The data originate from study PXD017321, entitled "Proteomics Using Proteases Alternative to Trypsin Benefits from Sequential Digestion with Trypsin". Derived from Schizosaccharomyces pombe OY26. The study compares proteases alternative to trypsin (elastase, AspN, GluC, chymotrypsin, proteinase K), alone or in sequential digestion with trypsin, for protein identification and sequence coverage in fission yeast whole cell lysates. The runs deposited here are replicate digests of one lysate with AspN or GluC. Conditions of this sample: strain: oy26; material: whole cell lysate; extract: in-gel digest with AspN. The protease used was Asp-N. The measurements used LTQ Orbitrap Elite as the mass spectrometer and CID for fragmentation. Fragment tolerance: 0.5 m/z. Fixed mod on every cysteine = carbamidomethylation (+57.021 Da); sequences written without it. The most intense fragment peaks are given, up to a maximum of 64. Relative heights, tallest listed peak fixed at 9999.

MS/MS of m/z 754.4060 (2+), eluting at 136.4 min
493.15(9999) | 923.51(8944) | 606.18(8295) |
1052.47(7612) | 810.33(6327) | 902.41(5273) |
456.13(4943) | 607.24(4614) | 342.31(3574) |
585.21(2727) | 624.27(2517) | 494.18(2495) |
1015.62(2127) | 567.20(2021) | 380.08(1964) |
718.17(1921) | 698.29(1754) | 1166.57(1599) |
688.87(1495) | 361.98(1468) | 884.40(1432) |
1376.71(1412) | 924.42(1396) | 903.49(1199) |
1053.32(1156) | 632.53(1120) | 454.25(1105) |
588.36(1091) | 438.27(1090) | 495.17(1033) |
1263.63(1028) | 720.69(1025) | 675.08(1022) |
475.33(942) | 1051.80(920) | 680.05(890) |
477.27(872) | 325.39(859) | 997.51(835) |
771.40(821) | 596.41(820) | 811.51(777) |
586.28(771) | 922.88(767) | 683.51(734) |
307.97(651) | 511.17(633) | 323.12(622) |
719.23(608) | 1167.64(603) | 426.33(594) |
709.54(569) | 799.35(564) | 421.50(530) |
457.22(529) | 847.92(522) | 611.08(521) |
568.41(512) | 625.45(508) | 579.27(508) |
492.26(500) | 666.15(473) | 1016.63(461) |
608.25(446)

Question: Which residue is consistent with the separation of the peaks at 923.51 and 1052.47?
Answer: The gap is 128.96, which matches glutamate (E), residue mass 129.04.

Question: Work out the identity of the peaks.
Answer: 342.31 -> y3; 456.13 -> y4; 585.21 -> y5; 698.29 -> y6; 902.41 -> y8; 1015.62 -> y9; 380.08 -> b3; 493.15 -> b4; 606.18 -> b5; 810.33 -> b7; 923.51 -> b8; 1052.47 -> b9; 1166.57 -> b10; 1263.63 -> b11; 1376.71 -> b12; 438.27 -> y4-H2O; 567.20 -> y5-H2O; 884.40 -> y8-H2O; 997.51 -> y9-H2O; 361.98 -> b3-H2O; 475.33 -> b4-H2O; 588.36 -> b5-H2O; 457.22 -> y4 M+1; 494.18 -> b4 M+1; 586.28 -> y5 M+1; 811.51 -> b7 M+1; 903.49 -> y8 M+1; 924.42 -> b8 M+1; 1016.63 -> y9 M+1; 1053.32 -> b9 M+1; 1167.64 -> b10 M+1

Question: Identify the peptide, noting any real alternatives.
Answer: [Acetyl]-SSYILFGLENPLL
How sure: near certain, 99%
Could also be: none close

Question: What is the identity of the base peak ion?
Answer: Identity of m/z 493.15: b4 - the first 4 residues (SSYI), charge 1+.